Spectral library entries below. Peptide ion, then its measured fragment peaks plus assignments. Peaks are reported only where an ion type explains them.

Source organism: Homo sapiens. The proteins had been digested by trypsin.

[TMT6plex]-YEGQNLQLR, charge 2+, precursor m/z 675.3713
- 101.071;18 = imm(Q)
- 158.093;13 = y1-NH3
- 175.119;100 = y1
- 230.170;92 = cleaved tag
- 271.175;16 = y2-NH3
- 393.234;21 = b1
- 522.274;15 = b2
- 707.360;56 = b4
- 793.402;16 = a5
- 821.397;76 = b5
- 828.469;27 = y7
- 934.484;21 = b6
Reliability: 0.99

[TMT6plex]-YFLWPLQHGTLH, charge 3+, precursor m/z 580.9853
- 101.071;7 = imm(Q)
- 110.072;59 = imm(H)
- 120.081;6 = imm(F)
- 156.077;60 = y1
- 159.092;100 = imm(W)
- 183.149;12 = int PL-CO
- 195.087;10 = int HG
- 211.144;3 = int PL
- 230.170;16 = cleaved tag
- 269.161;6 = y2
- 278.125;2 = int HGT-H2O
- 296.135;9 = int HGT
- 339.203;7 = int PLQ
- 365.239;6 = a1
- 393.233;31 = b1
- 409.220;8 = y4-H2O
- 427.229;9 = y4
- 512.307;13 = a2
- 540.302;59 = b2
- 564.291;7 = y5
- 625.391;9 = a3
- 634.331;2 = int PLQHGT
- 653.386;55 = b3
- 674.338;2 = y6-H2O
- 811.473;6 = a4
- 839.463;14 = b4
- 902.482;2 = y8
Reliability: 0.99

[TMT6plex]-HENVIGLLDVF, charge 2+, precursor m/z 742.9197
- 120.082;4 = imm(F)
- 143.118;24 = int IG-CO
- 166.086;7 = y1
- 171.113;25 = int IG
- 187.108;21 = int DV-CO
- 215.102;4 = int DV
- 229.118;14 = int LD
- 230.170;14 = cleaved tag
- 265.154;6 = y2
- 284.198;7 = int IGL
- 367.229;22 = b1
- 399.223;6 = int GLLD
- 440.250;20 = b6(2+)
- 496.272;18 = b2
- 610.314;74 = b3
- 681.387;37 = a4
- 709.384;100 = b4
- 794.472;5 = a5
- 822.468;39 = b5
- 879.488;80 = b6
- 964.580;8 = a7
- 992.573;22 = b7
- 1220.676;13 = b9
Reliability: 0.99

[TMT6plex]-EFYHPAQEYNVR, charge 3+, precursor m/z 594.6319
- 101.071;7 = imm(Q)
- 110.072;100 = imm(H)
- 120.081;4 = imm(F)
- 136.076;22 = imm(Y)
- 141.102;20 = int PA-CO
- 158.093;4 = y1-NH3
- 169.097;9 = int PA
- 175.119;17 = y1
- 230.170;65 = cleaved tag
- 257.162;3 = y2-NH3
- 258.109;4 = int QE
- 274.188;4 = y2
- 278.114;5 = int YN
- 297.157;7 = int PAQ
- 331.219;8 = a1
- 359.213;30 = b1
- 371.204;5 = y3-NH3
- 426.197;5 = int PAQE
- 478.286;14 = a2
- 506.281;57 = b2
- 551.294;14 = y4
- 641.350;23 = a3
- 669.345;46 = b3
- 680.336;11 = y5
- 778.406;9 = a4
- 791.366;7 = y6-NH3
- 806.409;9 = b4
- 808.394;15 = y6
- 879.434;19 = y7
- 976.484;17 = y8
Reliability: 0.99

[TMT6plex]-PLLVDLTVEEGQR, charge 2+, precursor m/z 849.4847
- 175.119;17 = y1
- 230.170;100 = cleaved tag
- 360.197;15 = y3
- 412.313;12 = a2
- 440.307;42 = b2
- 489.240;16 = y4
- 553.394;31 = b3
- 652.465;9 = b4
- 767.486;18 = b5
- 931.482;42 = y8
- 981.605;10 = b7
Reliability: 0.99